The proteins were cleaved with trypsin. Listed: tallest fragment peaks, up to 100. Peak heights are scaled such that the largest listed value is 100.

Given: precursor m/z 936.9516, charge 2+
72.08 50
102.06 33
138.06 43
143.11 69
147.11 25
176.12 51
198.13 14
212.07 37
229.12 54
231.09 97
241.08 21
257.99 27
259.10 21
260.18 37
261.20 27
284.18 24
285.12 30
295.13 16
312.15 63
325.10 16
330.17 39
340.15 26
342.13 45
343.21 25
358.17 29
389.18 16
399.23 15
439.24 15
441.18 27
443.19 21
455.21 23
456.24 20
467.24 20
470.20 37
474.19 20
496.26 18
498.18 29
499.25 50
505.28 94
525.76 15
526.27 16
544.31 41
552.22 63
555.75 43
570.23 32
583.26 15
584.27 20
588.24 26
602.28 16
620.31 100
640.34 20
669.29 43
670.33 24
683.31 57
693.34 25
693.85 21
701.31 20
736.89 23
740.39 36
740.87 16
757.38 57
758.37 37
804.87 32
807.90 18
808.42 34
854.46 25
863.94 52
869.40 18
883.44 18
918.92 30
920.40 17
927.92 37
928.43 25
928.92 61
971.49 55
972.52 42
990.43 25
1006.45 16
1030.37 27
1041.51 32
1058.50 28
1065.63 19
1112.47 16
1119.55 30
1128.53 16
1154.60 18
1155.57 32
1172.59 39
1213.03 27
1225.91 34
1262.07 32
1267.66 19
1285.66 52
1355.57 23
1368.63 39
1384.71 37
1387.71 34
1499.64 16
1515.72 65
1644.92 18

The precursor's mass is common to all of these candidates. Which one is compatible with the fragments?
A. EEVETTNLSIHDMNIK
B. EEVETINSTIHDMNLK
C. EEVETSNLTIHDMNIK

The answer is B.

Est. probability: 0.99
Peak annotations: y5 = 620.31 | a2 = 231.09 | y4 = 505.28 | y13 = 1515.72 | b6-H2O = 683.31 | y6 = 757.38 | y8 = 971.49 | y15-NH3++ = 863.94 | y11 = 1285.66 | y10 = 1172.59 | b12 = 1368.63 | a3 = 330.17 | y13++ = 758.37 | parent-H2O++ = 927.92 | y14++ M+1 = 808.42 | b5-H2O = 570.23 | y9-NH3 = 1041.51 | y10-NH3 = 1155.57 | b3 = 358.17 | int. HDMN = 498.18 | y9 = 1058.50 | b3-H2O = 340.15 | b5 = 588.24 | y1 = 147.11 | parent-NH3++ = 928.43 | b2-H2O = 241.08 | b2 = 259.10 | y12++ = 693.85 | b6 = 701.31 | y11-H2O = 1267.66 | y14++ = 807.90 | y10-H2O = 1154.60 | y5-H2O = 602.28 | b13 = 1499.64